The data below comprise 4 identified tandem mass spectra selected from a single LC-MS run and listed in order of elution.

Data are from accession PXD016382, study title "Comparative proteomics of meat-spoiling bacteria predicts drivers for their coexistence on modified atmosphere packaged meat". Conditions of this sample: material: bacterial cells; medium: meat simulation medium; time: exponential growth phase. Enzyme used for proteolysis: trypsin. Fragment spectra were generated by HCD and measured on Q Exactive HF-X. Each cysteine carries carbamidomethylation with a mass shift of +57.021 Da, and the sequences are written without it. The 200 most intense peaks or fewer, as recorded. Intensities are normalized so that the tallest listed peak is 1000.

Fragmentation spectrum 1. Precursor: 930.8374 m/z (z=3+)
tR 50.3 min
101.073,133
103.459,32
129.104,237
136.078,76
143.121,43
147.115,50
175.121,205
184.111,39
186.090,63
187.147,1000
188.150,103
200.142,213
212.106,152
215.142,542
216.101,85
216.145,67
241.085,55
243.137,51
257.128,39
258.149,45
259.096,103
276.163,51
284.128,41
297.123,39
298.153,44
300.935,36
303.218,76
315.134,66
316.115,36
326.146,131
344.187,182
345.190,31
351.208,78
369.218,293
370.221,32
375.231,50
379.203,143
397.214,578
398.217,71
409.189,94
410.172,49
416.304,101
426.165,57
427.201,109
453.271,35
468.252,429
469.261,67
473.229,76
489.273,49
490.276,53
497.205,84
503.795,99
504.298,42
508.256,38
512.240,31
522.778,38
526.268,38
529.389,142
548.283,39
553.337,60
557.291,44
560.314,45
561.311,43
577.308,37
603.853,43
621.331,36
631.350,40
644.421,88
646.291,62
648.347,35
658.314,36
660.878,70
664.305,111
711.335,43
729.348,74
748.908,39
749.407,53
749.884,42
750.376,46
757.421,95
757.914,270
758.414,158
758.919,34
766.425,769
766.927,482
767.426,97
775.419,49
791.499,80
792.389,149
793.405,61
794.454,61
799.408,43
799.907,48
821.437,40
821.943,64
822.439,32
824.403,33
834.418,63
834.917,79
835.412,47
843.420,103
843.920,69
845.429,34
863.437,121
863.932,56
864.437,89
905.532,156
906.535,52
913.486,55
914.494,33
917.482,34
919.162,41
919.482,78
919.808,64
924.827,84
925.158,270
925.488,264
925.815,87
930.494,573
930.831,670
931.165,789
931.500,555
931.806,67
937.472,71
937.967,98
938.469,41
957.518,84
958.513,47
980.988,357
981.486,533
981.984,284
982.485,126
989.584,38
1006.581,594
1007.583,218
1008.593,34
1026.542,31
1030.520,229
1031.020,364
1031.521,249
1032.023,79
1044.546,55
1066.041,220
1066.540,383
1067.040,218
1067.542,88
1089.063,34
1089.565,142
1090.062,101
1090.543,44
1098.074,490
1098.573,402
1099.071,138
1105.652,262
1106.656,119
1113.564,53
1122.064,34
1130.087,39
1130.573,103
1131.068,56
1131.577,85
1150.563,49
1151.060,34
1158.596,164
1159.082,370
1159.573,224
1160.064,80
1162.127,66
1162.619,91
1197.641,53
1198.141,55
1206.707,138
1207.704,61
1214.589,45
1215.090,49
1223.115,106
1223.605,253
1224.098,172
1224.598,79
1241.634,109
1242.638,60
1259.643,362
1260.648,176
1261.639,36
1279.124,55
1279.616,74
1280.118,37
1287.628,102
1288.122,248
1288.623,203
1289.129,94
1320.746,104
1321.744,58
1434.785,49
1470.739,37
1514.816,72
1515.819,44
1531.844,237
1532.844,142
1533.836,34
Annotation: prec+++ 13C = 931.165, y13++ = 766.425, prec+++ = 930.831, y8+ = 1006.581, b4+ = 397.214, prec+++ 13C2 = 931.500, y19++ = 1098.074, y13++ 13C = 766.927, b5+ = 468.252, y19++ 13C = 1098.573, b12+ = 1259.643, a4+ = 369.218, prec-NH3+++ = 925.158, y13-NH3++ = 757.914, prec-NH3+++ 13C = 925.488, y9+ = 1105.652, y13+ = 1531.844, y8+ 13C = 1007.583, y3-NH3++ = 200.142, y1+ = 175.121, b12+ 13C = 1260.648, y13-NH3++ 13C = 758.414, y7+ = 905.532, internal PN = 212.106, b4-H2O+ = 379.203, y13+ 13C = 1532.844, y19-NH3++ = 1089.565, y4+ = 529.389, y10+ = 1206.707, y19++ 13C2 = 1099.071, Imm-Q = 101.073, y9+ 13C = 1106.656, internal PTYSSQ = 664.305, internal SQPN = 427.201, b12-H2O+ = 1241.634, y11+ = 1320.746, b16++ = 843.420, y19-NH3++ 13C = 1090.062, y3+ = 416.304, y8++ = 503.795, y13++ 13C2 = 767.426, y13-H2O++ = 757.421, y20++ 13C = 1162.619, y5+ = 644.421, prec-NH3+++ 13C2 = 925.815, internal SQ = 216.101, prec-H2O+++ = 924.827, b9+ = 957.518, b16-H2O++ 13C = 834.917, y2+ = 303.218, Imm-Y = 136.078, y13-NH3+ = 1514.816, b4+ 13C = 398.217, y11++ = 660.878, b16++ 13C = 843.920, y20++ = 1162.127, y14-NH3++ = 821.943, b16-H2O++ = 834.418, b8+ = 794.454, y10+ 13C = 1207.704, b12-H2O+ 13C = 1242.638, y11+ 13C = 1321.744, y21++ 13C = 1198.141, b10+ = 1044.546, b11-H2O+ = 1113.564, internal KPTY = 490.276, y21++ = 1197.641, y7+ 13C = 906.535, y12+ = 1434.785, b16-H2O++ 13C2 = 835.412, b9+ 13C = 958.513, y13-NH3+ 13C = 1515.819, b11-H2O++ = 557.291, y10++ = 603.853, y8++ 13C = 504.298, b3+ = 284.128, internal PN-CO = 184.111, b10++ = 522.778, internal PNNTV = 526.268, b14+ = 1470.739, y7++ = 453.271, y19-H2O++ = 1089.063, y13+ 13C2 = 1533.836, y13-NH3++ 13C2 = 758.919, y8+ 13C2 = 1008.593, y16++ = 917.482, y14-NH3++ 13C = 822.439, a4+ 13C = 370.221, b10-H2O+ = 1026.542
Call: [Gln->pyro-Glu]-QATIAKPTYSSQPNNTVTNFDILKR
Probability: 90%
Not ruled out: none found
PTMs: cyclisation to pyroglutamate on the N-terminus | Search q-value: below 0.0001 | Neutral mass: 2789.490 Da
Another precursor seems to contribute: TLEEGQAVSFEVEEGNRGPQAANVEK (3+, m/z 930.13): y1+ = 147.115, b2+ = 215.142, b3+ = 344.187, y3+ = 375.231, b4+ = 473.229, y4+ = 489.273, y5+ = 560.314, y6+ = 631.350, b6+ = 658.314, b7+ = 729.348, y9+ = 913.486

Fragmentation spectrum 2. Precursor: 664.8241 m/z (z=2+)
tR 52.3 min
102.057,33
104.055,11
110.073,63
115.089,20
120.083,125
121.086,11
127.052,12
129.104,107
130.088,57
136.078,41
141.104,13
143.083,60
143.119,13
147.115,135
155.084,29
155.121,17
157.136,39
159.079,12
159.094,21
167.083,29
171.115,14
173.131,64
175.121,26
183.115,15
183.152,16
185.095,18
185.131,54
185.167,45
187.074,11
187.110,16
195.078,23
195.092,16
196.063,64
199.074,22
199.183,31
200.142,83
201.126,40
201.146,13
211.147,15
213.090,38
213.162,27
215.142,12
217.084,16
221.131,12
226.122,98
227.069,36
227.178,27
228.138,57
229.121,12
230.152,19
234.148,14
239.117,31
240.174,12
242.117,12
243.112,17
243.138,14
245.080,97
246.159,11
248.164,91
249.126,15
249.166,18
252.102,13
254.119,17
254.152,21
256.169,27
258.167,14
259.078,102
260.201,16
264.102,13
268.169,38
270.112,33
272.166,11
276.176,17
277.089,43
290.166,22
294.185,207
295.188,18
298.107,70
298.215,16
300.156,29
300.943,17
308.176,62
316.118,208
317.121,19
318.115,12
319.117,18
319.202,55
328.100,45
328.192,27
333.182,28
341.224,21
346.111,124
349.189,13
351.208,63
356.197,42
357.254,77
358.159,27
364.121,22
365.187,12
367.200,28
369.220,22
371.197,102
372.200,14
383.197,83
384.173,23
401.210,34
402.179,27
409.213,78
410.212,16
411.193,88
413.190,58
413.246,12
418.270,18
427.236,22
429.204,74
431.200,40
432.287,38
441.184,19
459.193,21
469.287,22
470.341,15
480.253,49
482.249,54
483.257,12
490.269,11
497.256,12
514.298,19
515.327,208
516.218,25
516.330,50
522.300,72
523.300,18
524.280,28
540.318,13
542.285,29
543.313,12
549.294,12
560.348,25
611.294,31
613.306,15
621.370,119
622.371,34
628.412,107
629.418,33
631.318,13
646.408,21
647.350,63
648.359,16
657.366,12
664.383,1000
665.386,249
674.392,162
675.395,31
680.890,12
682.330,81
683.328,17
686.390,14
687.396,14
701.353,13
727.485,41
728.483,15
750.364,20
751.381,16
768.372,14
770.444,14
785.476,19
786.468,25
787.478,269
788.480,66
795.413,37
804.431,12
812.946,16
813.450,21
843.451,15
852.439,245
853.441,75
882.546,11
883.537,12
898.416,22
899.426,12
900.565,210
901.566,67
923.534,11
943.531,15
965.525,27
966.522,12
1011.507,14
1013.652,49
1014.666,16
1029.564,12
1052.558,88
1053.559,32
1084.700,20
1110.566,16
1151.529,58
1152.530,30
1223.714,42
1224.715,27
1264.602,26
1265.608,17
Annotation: y8+ = 852.439, y2+ = 294.185, y1+ = 147.115, Imm-F = 120.083, b3-H2O+ = 346.111, y1-H2O+ = 129.104, internal GLAE = 371.197, b2-H2O+ = 259.078, y10+ = 1052.558, y6+ = 682.330, y8+ 13C = 853.441, y3+ = 351.208, y1-NH3+ = 130.088, y4+ = 482.249, b2+ = 277.089, b2-CH4SO+ = 213.090, y7+ = 795.413, a1+ = 102.057, y10+ 13C = 1053.559, y5+ = 611.294, y9+ = 965.525, b5-H2O+ = 516.218, b3+ = 364.121, b4-H2O+ = 459.193, y2+ 13C = 295.188, y6+ 13C = 683.328, y2-H2O+ = 276.176, internal GLAE 13C = 372.200, y4+ 13C = 483.257, internal EMG = 318.115, y9+ 13C = 966.522, Imm-M = 104.055, Imm-F 13C = 121.086
Call: EM[Oxidation]SIGLAEMGFK
Probability: 99%
Not ruled out: none found
PTMs: oxidation on M2 | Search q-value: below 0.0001 | Neutral mass: 1327.634 Da
Another precursor seems to contribute: EDALLLNQLATK (2+, m/z 664.89): b2+ = 245.080, y2+ = 248.164, b3+ = 316.118, y3+ = 319.202, b4+ = 429.204, y4+ = 432.287, b5+ = 542.285, y5+ = 560.348, y6+ = 674.392, y7+ = 787.478, y8+ = 900.565, y9+ = 1013.652

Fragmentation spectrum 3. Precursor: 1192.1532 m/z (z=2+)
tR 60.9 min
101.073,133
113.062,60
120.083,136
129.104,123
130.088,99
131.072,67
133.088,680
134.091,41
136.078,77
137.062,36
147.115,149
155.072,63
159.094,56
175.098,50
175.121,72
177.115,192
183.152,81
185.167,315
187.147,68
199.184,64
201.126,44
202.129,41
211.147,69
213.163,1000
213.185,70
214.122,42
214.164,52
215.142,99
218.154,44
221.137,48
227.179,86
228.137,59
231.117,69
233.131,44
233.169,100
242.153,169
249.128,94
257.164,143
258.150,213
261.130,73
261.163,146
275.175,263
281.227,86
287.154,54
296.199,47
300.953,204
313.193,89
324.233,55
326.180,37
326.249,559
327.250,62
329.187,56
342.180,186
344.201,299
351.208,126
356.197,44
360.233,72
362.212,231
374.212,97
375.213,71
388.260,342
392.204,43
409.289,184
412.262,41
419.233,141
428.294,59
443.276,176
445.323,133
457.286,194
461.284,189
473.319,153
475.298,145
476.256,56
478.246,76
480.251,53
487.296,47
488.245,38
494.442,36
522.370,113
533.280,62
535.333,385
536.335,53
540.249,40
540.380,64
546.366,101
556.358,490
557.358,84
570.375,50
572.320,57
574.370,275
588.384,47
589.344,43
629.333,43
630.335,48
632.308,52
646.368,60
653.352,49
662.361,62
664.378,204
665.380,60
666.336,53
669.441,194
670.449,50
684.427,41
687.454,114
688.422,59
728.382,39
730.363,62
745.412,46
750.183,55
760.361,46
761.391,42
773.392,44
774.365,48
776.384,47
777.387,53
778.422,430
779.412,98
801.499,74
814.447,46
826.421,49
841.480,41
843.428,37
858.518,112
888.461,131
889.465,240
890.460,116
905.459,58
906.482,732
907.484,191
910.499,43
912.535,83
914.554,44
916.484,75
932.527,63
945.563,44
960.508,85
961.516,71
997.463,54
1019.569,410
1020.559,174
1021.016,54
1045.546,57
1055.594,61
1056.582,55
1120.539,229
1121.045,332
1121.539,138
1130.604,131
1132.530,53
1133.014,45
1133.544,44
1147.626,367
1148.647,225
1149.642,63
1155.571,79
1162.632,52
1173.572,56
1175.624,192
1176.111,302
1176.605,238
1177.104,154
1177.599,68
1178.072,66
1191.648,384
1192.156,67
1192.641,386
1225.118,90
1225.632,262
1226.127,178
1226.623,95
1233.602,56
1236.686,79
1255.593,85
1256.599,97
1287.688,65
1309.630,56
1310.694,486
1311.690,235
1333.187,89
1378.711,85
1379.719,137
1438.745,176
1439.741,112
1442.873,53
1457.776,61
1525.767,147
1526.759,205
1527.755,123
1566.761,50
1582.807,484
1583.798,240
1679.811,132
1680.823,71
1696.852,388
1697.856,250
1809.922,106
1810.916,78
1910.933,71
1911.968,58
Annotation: b2+ = 213.163, y7+ = 906.482, b3+ = 326.249, b5-H2O+ = 556.358, y10+ = 1310.694, y13+ = 1582.807, y6+ = 778.422, y8+ = 1019.569, y14+ = 1696.852, y4+ = 535.333, y9+ = 1147.626, y3+ = 388.260, a2+ = 185.167, internal IFT-H2O = 344.201, b5+ = 574.370, y2+ = 275.175, y14+ 13C = 1697.856, y13+ 13C = 1583.798, y10+ 13C = 1311.690, internal IFT = 362.212, y2-NH3+ = 258.150, y5+ = 664.378, b6-H2O+ = 669.441, y7+ 13C = 907.484, internal VIFT = 461.284, y11+ = 1438.745, internal QI = 242.153, b4+ = 473.319, y1+ = 147.115, internal IF = 261.163, internal IFTL = 475.298, y2-H2O+ = 257.164, Imm-F = 120.083, Imm-Q = 101.073, a4+ = 445.323, y14-NH3+ = 1679.811, y7-H2O+ = 888.461, y9-NH3+ = 1130.604, y1-H2O+ = 129.104, b6+ = 687.454, y11+ 13C = 1439.741, b8+ = 858.518, y15+ = 1809.922, internal IF-CO = 233.169, y1-NH3+ = 130.088, internal TL = 215.142, internal FT = 249.128, b5-H2O+ 13C = 557.358, b11+ = 1236.686, y15+ 13C = 1810.916, Imm-Y = 136.078, b7+ = 801.499, internal VIF = 360.233, y14-NH3+ 13C = 1680.823, internal FT-H2O = 231.117, internal TL-CO = 187.147, prec++ = 1192.156, internal QYQI = 533.280, b3+ 13C = 327.250, b10-H2O+ = 1055.594, y5+ 13C = 665.380, y5-H2O+ = 646.368, internal LN = 228.137, internal TLN = 329.187, internal FTLN = 476.256, b10-NH3+ = 1056.582, y17-NH3++ = 1021.016, y4+ 13C = 536.335, b2+ 13C = 214.164, b6-H2O+ 13C = 670.449, internal IQN = 356.197, b9+ = 945.563, y6-NH3+ = 761.391
Call: IVIFTLNGSQYQIQNEFLQK
Probability: 99%
Not ruled out: none found
PTMs: none | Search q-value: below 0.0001 | Neutral mass: 2382.292 Da

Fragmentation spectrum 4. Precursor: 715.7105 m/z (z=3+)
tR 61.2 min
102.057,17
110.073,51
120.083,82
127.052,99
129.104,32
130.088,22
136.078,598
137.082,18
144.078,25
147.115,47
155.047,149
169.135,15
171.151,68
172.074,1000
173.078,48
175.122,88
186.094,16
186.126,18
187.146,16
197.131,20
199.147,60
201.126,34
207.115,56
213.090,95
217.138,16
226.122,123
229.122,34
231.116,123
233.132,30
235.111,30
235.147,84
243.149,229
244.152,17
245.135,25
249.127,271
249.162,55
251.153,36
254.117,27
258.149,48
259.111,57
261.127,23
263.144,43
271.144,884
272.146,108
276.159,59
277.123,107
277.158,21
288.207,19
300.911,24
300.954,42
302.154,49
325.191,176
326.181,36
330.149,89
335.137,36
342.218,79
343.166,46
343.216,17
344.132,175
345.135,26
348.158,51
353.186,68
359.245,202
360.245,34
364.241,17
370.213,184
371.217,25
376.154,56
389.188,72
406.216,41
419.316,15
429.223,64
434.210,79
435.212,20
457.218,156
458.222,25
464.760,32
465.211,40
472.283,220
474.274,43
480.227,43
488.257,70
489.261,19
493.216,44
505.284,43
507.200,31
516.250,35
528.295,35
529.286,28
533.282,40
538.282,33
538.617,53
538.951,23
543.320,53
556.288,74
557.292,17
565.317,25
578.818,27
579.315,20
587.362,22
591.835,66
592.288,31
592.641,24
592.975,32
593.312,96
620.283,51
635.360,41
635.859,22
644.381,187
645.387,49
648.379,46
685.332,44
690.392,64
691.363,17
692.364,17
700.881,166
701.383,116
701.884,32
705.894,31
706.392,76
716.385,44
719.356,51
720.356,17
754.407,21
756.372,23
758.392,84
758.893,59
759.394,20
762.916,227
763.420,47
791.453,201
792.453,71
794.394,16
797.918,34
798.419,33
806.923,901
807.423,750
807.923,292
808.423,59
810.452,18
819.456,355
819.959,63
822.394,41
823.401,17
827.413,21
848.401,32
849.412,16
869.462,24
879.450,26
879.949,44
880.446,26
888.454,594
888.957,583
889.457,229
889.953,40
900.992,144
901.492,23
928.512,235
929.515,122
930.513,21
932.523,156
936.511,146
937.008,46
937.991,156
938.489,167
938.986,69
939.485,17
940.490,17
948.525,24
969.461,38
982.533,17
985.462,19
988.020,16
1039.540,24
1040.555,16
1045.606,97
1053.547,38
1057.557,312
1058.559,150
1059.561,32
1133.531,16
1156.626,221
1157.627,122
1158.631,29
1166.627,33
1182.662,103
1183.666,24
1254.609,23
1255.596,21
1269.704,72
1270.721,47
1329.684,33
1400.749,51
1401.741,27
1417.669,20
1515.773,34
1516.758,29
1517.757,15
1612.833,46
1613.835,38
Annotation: b2+ = 172.074, y14++ = 806.923, b3+ = 271.144, y14++ 13C = 807.423, Imm-Y = 136.078, y15++ = 888.454, y15++ 13C = 888.957, y9+ = 1057.557, y14++ 13C2 = 807.923, y8+ = 928.512, y15++ 13C2 = 889.457, a3+ = 243.149, y10+ = 1156.626, y3+ = 359.245, y7+ = 791.453, y6+ = 644.381, b4+ = 370.213, internal PDM = 344.132, y16++ 13C = 938.489, y12++ = 700.881, internal PDML = 457.218, y16++ = 937.991, y9+ 13C = 1058.559, b2-NH3+ = 155.047, y8+ 13C = 929.515, y10+ 13C = 1157.627, y12++ 13C = 701.383, b3+ 13C = 272.146, internal PD = 213.090, y1+ = 175.122, internal VY-CO = 235.147, y13++ = 758.392, Imm-F = 120.083, y3-NH3+ = 342.218, internal PDMLV = 556.288, y11+ = 1269.704, y7+ 13C = 792.453, y16++ 13C2 = 938.986, b4-NH3+ = 353.186, internal VV-CO = 171.151, internal VV = 199.147, y13++ 13C = 758.893, y14++ 13C3 = 808.423, internal YPD = 376.154, y12+ = 1400.749, Imm-H = 110.073, y6+ 13C = 645.387, b2+ 13C = 173.078, y14+ = 1612.833, internal PDMLVE = 685.332, y15-NH3++ = 879.949, internal VY = 263.144, y4+ = 474.274, a5+ = 505.284, y11++ = 635.360, y15++ 13C3 = 889.953, b5+ = 533.282, y14+ 13C = 1613.835, b5-NH3+ = 516.250, y3+ 13C = 360.245, y14-H2O++ = 797.918, internal VE-CO = 201.126, internal VE = 229.122, y13+ = 1515.773, y14-H2O++ 13C = 798.419, y9+ 13C2 = 1059.561, y8++ = 464.760, y12++ 13C2 = 701.884, internal YPDM = 507.200, internal YP-CO = 233.132, y10+ 13C2 = 1158.631, y9++ = 529.286, y12+ 13C = 1401.741, b3-NH3+ = 254.117, y10++ = 578.818, internal PDM 13C = 345.135, y15-H2O++ = 879.450, y15-NH3++ 13C = 880.446, internal PDML 13C = 458.222, a2+ = 144.078, b4+ 13C = 371.217, internal ML = 245.135, y9-H2O+ = 1039.540, internal YP = 261.127, y5+ = 587.362, y11++ 13C = 635.859, b15-H2O++ = 827.413, y8+ 13C2 = 930.513, y10++ 13C = 579.315, y13++ 13C2 = 759.394, y2+ = 288.207, Imm-Y 13C = 137.082, y16++ 13C3 = 939.485, Imm-E = 102.057, a3+ 13C = 244.152, internal PDMLV 13C = 557.292, internal ML-CO = 217.138
Call: GNVVYPDMLVEHFGLDALR
Probability: 99%
Not ruled out: none found
PTMs: none | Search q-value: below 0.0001 | Neutral mass: 2144.110 Da